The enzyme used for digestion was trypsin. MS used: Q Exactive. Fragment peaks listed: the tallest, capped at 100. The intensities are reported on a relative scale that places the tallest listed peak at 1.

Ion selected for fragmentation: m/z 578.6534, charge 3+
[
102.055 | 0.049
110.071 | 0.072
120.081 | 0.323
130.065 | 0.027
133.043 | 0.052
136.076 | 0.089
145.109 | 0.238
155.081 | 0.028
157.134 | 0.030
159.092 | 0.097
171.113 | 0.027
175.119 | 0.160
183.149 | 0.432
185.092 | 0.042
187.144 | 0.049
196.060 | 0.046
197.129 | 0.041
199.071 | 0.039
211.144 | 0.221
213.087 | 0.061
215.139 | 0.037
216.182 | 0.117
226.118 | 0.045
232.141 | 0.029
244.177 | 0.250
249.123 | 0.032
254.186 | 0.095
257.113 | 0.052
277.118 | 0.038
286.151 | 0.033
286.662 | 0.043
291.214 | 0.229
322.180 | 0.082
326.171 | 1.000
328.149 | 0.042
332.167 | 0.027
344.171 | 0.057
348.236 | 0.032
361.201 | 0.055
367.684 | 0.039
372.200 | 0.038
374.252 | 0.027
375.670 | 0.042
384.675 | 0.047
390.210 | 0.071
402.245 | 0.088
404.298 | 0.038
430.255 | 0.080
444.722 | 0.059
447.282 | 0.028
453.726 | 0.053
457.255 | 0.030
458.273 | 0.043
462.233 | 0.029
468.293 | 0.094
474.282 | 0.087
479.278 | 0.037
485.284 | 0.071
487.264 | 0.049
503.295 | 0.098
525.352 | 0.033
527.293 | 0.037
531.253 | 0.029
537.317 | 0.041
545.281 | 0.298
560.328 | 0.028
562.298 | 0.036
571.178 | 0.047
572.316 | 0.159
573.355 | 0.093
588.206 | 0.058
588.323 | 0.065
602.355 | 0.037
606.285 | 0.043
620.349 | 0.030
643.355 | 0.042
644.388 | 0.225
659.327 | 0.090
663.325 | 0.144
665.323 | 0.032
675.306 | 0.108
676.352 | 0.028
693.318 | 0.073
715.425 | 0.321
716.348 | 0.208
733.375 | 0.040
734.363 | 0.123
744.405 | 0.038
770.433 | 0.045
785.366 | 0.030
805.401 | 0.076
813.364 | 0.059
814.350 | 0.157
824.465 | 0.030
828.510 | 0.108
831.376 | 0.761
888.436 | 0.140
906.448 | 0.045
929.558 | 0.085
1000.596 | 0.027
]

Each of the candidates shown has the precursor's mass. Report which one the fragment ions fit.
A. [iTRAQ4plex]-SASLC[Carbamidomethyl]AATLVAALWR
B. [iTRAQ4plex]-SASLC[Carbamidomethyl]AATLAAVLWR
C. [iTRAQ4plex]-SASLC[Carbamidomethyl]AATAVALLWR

Answer: B
Matched b and y fragment ions: 14 for A, 16 for B and 13 for C.

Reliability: 0.99
Annotated peaks:
175.119 → y1
361.201 → y2
474.282 → y3
573.355 → y4
644.388 → y5
715.425 → y6
828.510 → y7
929.558 → y8
1000.596 → y9
232.141 → b1
390.210 → b3
503.295 → b4
663.325 → b5
734.363 → b6
805.401 → b7
906.448 → b8
344.171 → y2-NH3
457.255 → y3-NH3
372.200 → b3-H2O
485.284 → b4-H2O
716.348 → b6-H2O
888.436 → b8-H2O
133.043 → immonium C(cam)
159.092 → immonium W
145.109 → cleaved tag